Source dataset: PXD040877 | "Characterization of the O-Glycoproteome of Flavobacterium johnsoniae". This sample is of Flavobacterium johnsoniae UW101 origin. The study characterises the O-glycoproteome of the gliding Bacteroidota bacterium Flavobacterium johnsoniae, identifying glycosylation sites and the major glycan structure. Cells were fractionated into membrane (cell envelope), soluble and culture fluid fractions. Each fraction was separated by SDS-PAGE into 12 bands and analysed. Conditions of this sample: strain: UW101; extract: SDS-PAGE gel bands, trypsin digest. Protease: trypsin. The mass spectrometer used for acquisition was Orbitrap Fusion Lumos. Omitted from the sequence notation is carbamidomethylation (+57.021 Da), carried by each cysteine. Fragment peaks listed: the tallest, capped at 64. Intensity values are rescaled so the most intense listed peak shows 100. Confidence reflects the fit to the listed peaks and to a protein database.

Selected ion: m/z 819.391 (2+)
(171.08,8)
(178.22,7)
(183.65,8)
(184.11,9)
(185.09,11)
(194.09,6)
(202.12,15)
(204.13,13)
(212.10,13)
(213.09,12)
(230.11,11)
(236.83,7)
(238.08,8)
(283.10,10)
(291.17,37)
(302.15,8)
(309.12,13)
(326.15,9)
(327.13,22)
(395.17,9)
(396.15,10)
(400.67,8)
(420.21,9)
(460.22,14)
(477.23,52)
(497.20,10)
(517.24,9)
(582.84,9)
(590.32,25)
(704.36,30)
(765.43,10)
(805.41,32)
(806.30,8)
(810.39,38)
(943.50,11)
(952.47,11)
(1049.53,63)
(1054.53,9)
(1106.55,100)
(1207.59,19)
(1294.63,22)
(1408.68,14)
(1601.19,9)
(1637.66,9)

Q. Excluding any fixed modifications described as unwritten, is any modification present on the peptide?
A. No.

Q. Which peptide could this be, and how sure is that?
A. QTNSTGPFTNIGESGK
Reliability: 0.99

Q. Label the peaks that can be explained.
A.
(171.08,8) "unknown"
(178.22,7) "unknown"
(183.65,8) "unknown"
(184.11,9) "unknown"
(185.09,11) "unknown"
(194.09,6) "unknown"
(202.12,15) "a2"
(204.13,13) "y2"
(212.10,13) "b2-H2O"
(213.09,12) "b2-NH3"
(230.11,11) "b2"
(236.83,7) "unknown"
(238.08,8) "unknown"
(283.10,10) "unknown"
(291.17,37) "y3"
(302.15,8) "unknown"
(309.12,13) "unknown"
(326.15,9) "b3-H2O"
(327.13,22) "b3-NH3"
(395.17,9) "unknown"
(396.15,10) "unknown"
(400.67,8) "unknown"
(420.21,9) "y4"
(460.22,14) "int. PFTN"
(477.23,52) "y5"
(497.20,10) "unknown"
(517.24,9) "unknown"
(582.84,9) "unknown"
(590.32,25) "y6"
(704.36,30) "y7"
(765.43,10) "unknown"
(805.41,32) "y8"
(806.30,8) "unknown"
(810.39,38) "parent-H2O++"
(943.50,11) "unknown"
(952.47,11) "y9"
(1049.53,63) "y10"
(1054.53,9) "unknown"
(1106.55,100) "y11"
(1207.59,19) "y12"
(1294.63,22) "y13"
(1408.68,14) "y14"
(1601.19,9) "unknown"
(1637.66,9) "unknown"

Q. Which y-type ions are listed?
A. y2, y3, y4, y5, y6, y7, y8, y9, y10, y11, y12, y13 and y14.

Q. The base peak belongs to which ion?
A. The ion y11 accounts for m/z 1106.55: the last 11 residues (GPFTNIGESGK), charge 1+.

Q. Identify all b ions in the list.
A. b2.